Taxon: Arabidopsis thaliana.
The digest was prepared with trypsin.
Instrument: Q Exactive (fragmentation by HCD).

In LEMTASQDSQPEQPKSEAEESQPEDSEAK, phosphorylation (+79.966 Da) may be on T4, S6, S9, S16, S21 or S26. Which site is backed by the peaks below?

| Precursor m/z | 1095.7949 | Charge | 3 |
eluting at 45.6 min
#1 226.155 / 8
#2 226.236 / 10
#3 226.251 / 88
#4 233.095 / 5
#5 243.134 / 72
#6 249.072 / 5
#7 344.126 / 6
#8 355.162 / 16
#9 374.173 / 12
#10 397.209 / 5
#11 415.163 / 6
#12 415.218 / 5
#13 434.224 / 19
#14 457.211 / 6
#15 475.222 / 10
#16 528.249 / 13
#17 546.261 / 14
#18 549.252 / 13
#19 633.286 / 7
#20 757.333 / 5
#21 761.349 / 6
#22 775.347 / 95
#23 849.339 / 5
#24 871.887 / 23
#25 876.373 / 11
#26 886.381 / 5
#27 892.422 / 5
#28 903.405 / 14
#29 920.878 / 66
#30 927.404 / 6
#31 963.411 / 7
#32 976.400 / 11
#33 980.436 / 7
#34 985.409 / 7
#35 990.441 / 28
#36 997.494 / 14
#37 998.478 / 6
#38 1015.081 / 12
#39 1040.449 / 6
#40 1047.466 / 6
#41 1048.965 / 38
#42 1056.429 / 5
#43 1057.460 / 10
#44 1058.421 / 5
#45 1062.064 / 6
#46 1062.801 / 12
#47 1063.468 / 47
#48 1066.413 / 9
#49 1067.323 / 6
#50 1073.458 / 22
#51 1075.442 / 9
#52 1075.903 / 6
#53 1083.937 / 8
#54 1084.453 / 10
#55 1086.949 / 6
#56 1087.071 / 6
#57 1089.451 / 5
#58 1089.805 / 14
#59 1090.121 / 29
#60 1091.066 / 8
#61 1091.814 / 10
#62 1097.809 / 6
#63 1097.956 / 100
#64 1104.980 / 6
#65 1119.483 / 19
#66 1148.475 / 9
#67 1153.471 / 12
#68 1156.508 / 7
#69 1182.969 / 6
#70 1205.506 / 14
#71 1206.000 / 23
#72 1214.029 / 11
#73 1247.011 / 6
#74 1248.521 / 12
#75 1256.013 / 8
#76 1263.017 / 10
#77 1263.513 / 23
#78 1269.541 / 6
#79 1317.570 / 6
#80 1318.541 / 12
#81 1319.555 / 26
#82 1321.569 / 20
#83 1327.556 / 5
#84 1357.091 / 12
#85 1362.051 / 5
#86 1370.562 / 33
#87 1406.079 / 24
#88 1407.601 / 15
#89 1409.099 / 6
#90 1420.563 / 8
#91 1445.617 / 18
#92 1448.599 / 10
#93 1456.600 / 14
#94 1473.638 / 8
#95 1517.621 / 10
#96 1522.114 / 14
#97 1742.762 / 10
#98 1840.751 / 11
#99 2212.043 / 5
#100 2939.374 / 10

site: S16 | peptide: LEMTASQDSQPEQPKS[Phospho]EAEESQPEDSEAK. The signal assigned to y9 at 990.441, y10 at 1119.483 and y12 at 1319.555 is compatible with S16 and not with S21. The signal assigned to y16^2+ at 920.878, y19^2+ at 1097.956 and b13 at 1445.617 is compatible with S16 and not with S9. y16^2+ at 920.878, y19^2+ at 1097.956 and b13 at 1445.617 can be explained by S16 but not by S6.

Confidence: confident, 99%
Peak labels:
int(PK)	226.16
int(MT)	233.10
b2	243.13
int(QPE)	355.16
b3	374.17
y4	434.22
b4-18	457.21
b4	475.22
b5-18	528.25
b5	546.26
y5	549.25
b6	633.29
y7-18	757.33
b7	761.35
y7	775.35
y16-98^2+	871.89
b8	876.37
y8-17	886.38
y8	903.41
y16^2+	920.88
b9	963.41
y17-17^2+	976.40
y9	990.44
y27^3+	1015.08
y19-98^2+	1048.97
b10-18	1073.46
b19-17^2+	1075.44
b19^2+	1083.94
y19-17^2+	1089.45
p-17^3+	1090.12
y19^2+	1097.96
y10	1119.48
b20^2+	1148.48
y20-17^2+	1153.47
y21-98^2+	1156.51
b21-18^2+	1182.97
y21^2+	1205.51
y21^2+ isotope	1206.00
y22-98^2+	1214.03
b22-18^2+	1247.01
y11	1248.52
b22^2+	1256.01
y22^2+	1263.02
y22^2+ isotope	1263.51
b12	1317.57
y23-17^2+	1318.54
y12	1319.56
y24-98^2+	1321.57
y25-98^2+	1357.09
y24-17^2+	1362.05
y24^2+	1370.56
y25^2+	1406.08
y26-98^2+	1407.60
b13	1445.62
y13	1448.60
y26^2+	1456.60
y14-98	1517.62
y27^2+	1522.11
y16-98	1742.76
y16	1840.75